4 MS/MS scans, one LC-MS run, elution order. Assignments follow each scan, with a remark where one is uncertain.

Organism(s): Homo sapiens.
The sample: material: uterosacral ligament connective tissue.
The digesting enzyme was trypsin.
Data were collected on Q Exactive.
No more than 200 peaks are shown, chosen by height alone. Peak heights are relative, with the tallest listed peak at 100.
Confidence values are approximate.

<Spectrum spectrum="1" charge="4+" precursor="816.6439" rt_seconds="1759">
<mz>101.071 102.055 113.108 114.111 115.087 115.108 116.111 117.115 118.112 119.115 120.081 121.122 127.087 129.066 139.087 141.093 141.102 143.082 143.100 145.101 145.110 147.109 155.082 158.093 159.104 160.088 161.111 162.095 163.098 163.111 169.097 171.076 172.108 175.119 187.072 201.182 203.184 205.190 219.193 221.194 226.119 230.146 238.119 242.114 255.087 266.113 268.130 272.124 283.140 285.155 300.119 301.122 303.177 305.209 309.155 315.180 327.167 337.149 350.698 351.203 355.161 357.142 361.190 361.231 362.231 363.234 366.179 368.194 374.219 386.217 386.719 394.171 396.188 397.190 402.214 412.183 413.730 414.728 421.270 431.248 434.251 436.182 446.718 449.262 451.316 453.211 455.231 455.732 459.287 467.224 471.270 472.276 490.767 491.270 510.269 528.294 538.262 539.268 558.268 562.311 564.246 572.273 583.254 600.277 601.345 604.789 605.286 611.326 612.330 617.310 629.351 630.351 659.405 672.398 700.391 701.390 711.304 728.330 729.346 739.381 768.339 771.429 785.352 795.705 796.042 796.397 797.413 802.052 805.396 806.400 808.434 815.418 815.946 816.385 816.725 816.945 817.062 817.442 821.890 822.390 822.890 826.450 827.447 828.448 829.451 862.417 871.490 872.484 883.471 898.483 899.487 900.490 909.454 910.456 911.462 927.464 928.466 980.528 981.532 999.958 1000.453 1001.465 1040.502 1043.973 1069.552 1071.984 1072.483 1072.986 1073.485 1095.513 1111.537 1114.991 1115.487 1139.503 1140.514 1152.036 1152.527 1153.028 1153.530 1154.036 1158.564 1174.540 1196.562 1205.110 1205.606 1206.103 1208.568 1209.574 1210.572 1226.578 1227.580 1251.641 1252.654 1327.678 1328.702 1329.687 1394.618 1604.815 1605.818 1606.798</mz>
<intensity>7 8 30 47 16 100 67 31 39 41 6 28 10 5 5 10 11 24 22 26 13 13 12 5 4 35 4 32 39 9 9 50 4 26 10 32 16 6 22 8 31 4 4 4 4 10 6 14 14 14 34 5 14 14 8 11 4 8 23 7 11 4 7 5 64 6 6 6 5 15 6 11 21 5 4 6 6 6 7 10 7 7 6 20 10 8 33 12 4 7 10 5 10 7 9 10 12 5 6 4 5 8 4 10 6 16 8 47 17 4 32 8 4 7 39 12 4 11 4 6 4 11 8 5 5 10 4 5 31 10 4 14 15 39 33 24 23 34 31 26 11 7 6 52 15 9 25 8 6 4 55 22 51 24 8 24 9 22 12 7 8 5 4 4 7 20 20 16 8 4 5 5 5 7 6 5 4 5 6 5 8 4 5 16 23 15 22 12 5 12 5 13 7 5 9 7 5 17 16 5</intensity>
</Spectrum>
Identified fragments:
mz,ion
175.119,y1 +R
303.177,y3 +GA
374.219,y4 +A
471.270,y5 +P
528.294,y6 +G
927.464,y10
1226.578,y13 +P[Oxidation]GE
362.231,b1 +[iTRAQ8plex]-G
459.287,b2 +P
629.351,b4 +P[Oxidation]G
700.391,b5 +A
771.429,b6 +A
828.448,b7 +G
899.487,b8 +A
1069.552,b10 +P[Oxidation]G
158.093,y1-NH3
611.326,y7-H2O
739.381,y8-H2O
796.397,y9-H2O
909.454,y10-H2O
455.231,y10-H2O^2+
1095.513,y12-H2O
1208.568,y13-H2O
604.789,y13-H2O^2+
1394.618,y15-H2O
1174.540,y25-NH3^2+
672.398,a5
871.490,a8
226.119,int GPA
242.114,int P[Oxidation]GA
268.130,int PP[Oxidation]G
283.140,int GPQ
300.119,int GEP[Oxidation]
327.167,int TGPA
355.161,int PAGE
357.142,int GEP[Oxidation]G
396.188,int P[Oxidation]GPQ
453.211,int P[Oxidation]GPQG
467.224,int PP[Oxidation]GAAG
558.268,int PQGFQ
600.277,int P[Oxidation]GPQGF
101.071,immonium Q
102.055,immonium E
113.108,reporter
114.111,reporter
115.108,reporter
116.111,reporter
117.115,reporter
118.112,reporter
119.115,reporter
121.122,reporter
301.122,int GEP[Oxidation] 13C
363.234,b1 13C
397.190,int P[Oxidation]GPQ 13C
455.732,y10-H2O^2+ 13C
472.276,y5 13C
605.286,y13-H2O^2+ 13C
612.330,y7-H2O 13C
630.351,b4 13C
701.390,b5 13C
829.451,b7 13C
900.490,b8 13C
910.456,y10-H2O 13C
911.462,y10-H2O 13C2
928.466,y10 13C
1209.574,y13-H2O 13C
1210.572,y13-H2O 13C2
1227.580,y13 13C
First choice: [iTRAQ8plex]-GPP[Oxidation]GAAGAP[Oxidation]GPQGFQGPAGEP[Oxidation]GEP[Oxidation]GQTGPAGAR
How sure: long shot

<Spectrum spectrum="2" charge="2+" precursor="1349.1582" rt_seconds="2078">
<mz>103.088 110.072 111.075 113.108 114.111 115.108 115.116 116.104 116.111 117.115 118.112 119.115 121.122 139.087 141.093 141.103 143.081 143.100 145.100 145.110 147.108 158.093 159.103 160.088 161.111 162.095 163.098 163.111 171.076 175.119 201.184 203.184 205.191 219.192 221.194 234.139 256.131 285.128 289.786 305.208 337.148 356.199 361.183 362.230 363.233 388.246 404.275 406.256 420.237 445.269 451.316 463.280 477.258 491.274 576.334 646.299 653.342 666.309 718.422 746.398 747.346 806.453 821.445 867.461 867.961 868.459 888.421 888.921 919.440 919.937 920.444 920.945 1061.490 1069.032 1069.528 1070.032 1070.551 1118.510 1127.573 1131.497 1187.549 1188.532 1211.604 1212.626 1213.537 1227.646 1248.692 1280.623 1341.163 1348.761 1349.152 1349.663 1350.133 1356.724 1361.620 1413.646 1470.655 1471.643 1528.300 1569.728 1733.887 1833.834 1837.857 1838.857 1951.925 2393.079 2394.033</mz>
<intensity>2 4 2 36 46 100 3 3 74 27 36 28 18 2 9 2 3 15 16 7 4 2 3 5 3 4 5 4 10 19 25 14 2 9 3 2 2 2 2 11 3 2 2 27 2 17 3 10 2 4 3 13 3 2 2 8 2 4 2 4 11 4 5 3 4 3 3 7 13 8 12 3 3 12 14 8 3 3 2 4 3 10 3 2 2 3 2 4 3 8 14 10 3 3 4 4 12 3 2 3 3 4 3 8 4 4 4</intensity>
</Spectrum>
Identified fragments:
mz,ion
175.119,y1 +R
361.183,y3 +GE
646.299,y6 +GPM
747.346,y7 +T
1131.497,y11
1188.532,y12 +G
1413.646,y14 +PQ
1470.655,y15 +G
1569.728,y16 +V
1838.857,y19 +P[Oxidation]GV
1951.925,y20 +P[Oxidation]
1061.490,y22^2+ +P[Oxidation]G
406.256,b1 +[iTRAQ8plex]-T
463.280,b2 +G
576.334,b3 +P[Oxidation]
746.398,b5 +P[Oxidation]G
1227.646,b10
158.093,y1-NH3
445.269,b2-H2O
1349.152,precursor^2+
256.131,int GPT
113.108,reporter
114.111,reporter
115.108,reporter
115.116,reporter
116.104,reporter
116.111,reporter
117.115,reporter
118.112,reporter
119.115,reporter
121.122,reporter
1349.663,precursor^2+ 13C
First choice: [iTRAQ8plex]-TGP[Oxidation]P[Oxidation]GP[Oxidation]P[Oxidation]GVVGPQGPTGETGPMGER
How sure: likely

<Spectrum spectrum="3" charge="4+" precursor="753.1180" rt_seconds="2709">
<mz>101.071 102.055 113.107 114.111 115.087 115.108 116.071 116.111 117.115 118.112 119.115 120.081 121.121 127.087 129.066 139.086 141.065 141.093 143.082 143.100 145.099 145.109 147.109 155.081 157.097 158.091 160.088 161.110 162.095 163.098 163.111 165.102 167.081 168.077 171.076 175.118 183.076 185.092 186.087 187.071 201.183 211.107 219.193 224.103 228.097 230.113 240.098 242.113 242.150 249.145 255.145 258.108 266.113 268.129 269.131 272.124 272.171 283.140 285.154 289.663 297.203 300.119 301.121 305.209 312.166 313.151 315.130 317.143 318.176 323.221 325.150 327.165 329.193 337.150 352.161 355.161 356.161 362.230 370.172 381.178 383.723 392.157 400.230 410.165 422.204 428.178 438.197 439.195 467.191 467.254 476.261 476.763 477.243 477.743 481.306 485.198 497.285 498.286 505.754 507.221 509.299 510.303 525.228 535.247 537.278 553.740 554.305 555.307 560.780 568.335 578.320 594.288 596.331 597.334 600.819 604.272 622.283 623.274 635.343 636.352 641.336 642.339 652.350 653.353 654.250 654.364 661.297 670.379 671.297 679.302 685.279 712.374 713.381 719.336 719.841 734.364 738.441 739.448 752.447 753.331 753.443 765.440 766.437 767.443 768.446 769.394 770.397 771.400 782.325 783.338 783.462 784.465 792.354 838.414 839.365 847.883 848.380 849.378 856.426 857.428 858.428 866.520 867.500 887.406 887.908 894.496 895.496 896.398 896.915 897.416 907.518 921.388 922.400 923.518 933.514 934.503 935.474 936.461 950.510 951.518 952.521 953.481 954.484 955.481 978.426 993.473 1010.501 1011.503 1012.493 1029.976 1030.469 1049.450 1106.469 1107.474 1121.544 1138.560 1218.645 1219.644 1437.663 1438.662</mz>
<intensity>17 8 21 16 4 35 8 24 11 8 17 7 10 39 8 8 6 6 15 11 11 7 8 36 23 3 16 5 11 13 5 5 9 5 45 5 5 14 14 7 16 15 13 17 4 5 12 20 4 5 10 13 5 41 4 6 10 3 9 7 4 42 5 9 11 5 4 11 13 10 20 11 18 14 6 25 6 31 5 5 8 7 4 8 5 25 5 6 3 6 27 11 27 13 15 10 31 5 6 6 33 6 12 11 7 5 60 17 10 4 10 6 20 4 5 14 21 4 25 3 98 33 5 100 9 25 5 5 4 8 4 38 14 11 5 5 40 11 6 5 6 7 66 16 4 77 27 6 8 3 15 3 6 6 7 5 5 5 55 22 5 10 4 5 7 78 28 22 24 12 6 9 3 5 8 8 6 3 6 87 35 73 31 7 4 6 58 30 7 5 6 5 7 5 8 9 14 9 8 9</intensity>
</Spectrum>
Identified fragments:
mz,ion
175.118,y1 +R
272.171,y2 +P
329.193,y3 +G
165.102,y3^2+
400.230,y4 +A
497.285,y5 +P
249.145,y5^2+
554.305,y6 +G
641.336,y7 +S
712.374,y8 +A
769.394,y9 +G
856.426,y10 +S
953.481,y11 +P
477.243,y11^2+
1010.501,y12 +G
505.754,y12^2+
1138.560,y13 +Q
1437.663,y16 +P[Oxidation]GE
719.336,y16^2+
847.883,y19^2+ +P[Oxidation]GS
1029.976,y23^2+
362.230,b1 +[iTRAQ8plex]-G
509.299,b2 +F
596.331,b3 +S
653.353,b4 +G
766.437,b5 +L
894.496,b6 +Q
951.518,b7 +G
1218.645,b10 +PP[Oxidation]G
158.091,y1-NH3
255.145,y2-NH3
312.166,y3-NH3
537.278,y6-NH3
838.414,y10-H2O
935.474,y11-H2O
936.461,y11-NH3
993.473,y12-NH3
1121.544,y13-NH3
560.780,y13-H2O^2+
839.365,y19-NH3^2+
887.406,y20-H2O^2+
887.908,y20-NH3^2+
578.320,b3-H2O
635.343,b4-H2O
933.514,b7-H2O
934.503,b7-NH3
481.306,a2
568.335,a3
738.441,a5
923.518,a7
127.087,int GP-CO
129.066,int GA
143.082,int P[Oxidation]G-CO
155.081,int GP
157.097,int PS-CO
167.081,int PS-H2O
171.076,int P[Oxidation]G
185.092,int PS
186.087,int QG
187.071,int GE
211.107,int PP[Oxidation]
224.103,int GPS-H2O
230.113,int EQ-CO
240.098,int EQ-H2O
242.113,int GPS
242.150,int LQ
258.108,int EQ
268.129,int GPP[Oxidation]
283.140,int QGP
300.119,int P[Oxidation]GE
313.151,int PSGA
315.130,int GEQ
325.150,int GPP[Oxidation]G
355.161,int PP[Oxidation]GS
370.172,int QGPS
381.178,int P[Oxidation]GPP[Oxidation]
428.178,int P[Oxidation]GEQ
438.197,int P[Oxidation]GPP[Oxidation]G
485.198,int P[Oxidation]GEQG
525.228,int P[Oxidation]GPP[Oxidation]GS
535.247,int PP[Oxidation]GPP[Oxidation]G
101.071,immonium Q
102.055,immonium E
305.209,whole tag
113.107,reporter
114.111,reporter
115.108,reporter
116.111,reporter
117.115,reporter
118.112,reporter
119.115,reporter
121.121,reporter
269.131,int GPP[Oxidation] 13C
301.121,int P[Oxidation]GE 13C
356.161,int PP[Oxidation]GS 13C
477.743,y11^2+ 13C
498.286,y5 13C
510.303,b2 13C
555.307,y6 13C
597.334,b3 13C
636.352,b4-H2O 13C
642.339,y7 13C
713.381,y8 13C
719.841,y16^2+ 13C
739.448,a5 13C
767.443,b5 13C
768.446,b5 13C2
770.397,y9 13C
771.400,y9 13C2
848.380,y19^2+ 13C
857.428,y10 13C
858.428,y10 13C2
895.496,b6 13C
952.521,b7 13C
954.484,y11 13C
955.481,y11 13C2
1011.503,y12 13C
1219.644,b10 13C
1438.662,y16 13C
First choice: [iTRAQ8plex]-GFSGLQGPP[Oxidation]GPP[Oxidation]GSP[Oxidation]GEQGPSGASGPAGPR
How sure: likely

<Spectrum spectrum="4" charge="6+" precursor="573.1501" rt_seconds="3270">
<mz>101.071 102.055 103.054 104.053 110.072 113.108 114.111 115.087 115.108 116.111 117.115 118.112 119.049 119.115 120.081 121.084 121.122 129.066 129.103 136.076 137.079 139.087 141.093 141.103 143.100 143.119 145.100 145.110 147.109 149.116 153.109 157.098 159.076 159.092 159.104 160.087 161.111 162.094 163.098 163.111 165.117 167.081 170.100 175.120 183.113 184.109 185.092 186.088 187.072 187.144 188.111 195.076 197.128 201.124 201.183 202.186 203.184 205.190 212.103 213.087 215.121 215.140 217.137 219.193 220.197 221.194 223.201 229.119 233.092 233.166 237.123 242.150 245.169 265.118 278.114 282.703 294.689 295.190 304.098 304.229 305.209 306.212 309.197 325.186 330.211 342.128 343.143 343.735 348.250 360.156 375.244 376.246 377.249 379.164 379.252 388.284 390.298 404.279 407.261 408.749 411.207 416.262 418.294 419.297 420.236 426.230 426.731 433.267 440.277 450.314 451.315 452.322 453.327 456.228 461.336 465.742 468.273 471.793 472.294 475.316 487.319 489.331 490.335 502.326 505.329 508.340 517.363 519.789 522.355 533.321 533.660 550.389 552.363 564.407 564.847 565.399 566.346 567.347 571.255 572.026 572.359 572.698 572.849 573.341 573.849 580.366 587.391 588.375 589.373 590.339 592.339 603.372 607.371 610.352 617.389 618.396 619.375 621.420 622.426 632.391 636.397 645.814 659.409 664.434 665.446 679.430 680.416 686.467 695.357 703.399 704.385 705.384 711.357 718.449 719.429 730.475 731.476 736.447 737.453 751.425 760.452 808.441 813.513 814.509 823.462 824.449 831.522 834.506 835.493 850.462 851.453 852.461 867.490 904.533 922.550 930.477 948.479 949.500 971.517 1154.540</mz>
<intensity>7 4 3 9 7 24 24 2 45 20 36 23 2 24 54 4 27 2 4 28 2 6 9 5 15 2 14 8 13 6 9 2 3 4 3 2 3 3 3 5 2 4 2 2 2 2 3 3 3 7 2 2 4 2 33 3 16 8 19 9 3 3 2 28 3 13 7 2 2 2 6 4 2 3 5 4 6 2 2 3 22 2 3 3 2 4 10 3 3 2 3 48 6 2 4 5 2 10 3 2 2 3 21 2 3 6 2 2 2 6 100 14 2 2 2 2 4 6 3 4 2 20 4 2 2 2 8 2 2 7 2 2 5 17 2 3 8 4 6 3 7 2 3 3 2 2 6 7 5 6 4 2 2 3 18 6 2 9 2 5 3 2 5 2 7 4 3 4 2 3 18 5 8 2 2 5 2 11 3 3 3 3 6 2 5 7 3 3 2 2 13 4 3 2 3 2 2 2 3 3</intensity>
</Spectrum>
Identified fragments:
mz,ion
451.315,y1 +K[iTRAQ8plex]
564.407,y2 +L
282.703,y2^2+
665.446,y3 +T
922.550,y6 +DAA
376.246,b1 +[iTRAQ8plex]-A
489.331,b2 +I
617.389,b3 +Q
730.475,b4 +L
831.522,b5 +T
904.533,y6-H2O
813.513,b5-H2O
348.250,a1
461.336,a2
342.128,int PDE
343.143,int PNM
360.156,int MID
456.228,int PNMI
571.255,int PNMID
607.371,int SSK[iTRAQ8plex]
101.071,immonium Q
102.055,immonium E
104.053,immonium M
136.076,immonium Y
305.209,whole tag
113.108,reporter
114.111,reporter
115.108,reporter
116.111,reporter
117.115,reporter
118.112,reporter
119.115,reporter
121.122,reporter
137.079,immonium Y 13C
306.212,whole tag 13C
377.249,b1 13C
452.322,y1 13C
453.327,y1 13C2
490.335,b2 13C
618.396,b3 13C
731.476,b4 13C
First choice: [iTRAQ8plex]-AIQLTYNPDESSK[iTRAQ8plex]PNMIDAATLK[iTRAQ8plex] selected as M+1
How sure: toss-up
Alternative assignments: [iTRAQ8plex]-AIQLTYN[Deamidated]PDESSK[iTRAQ8plex]PNMIDAATLK[iTRAQ8plex] (long shot); [iTRAQ8plex]-AIQLTYNPDESSK[iTRAQ8plex]PN[Deamidated]MIDAATLK[iTRAQ8plex] (long shot)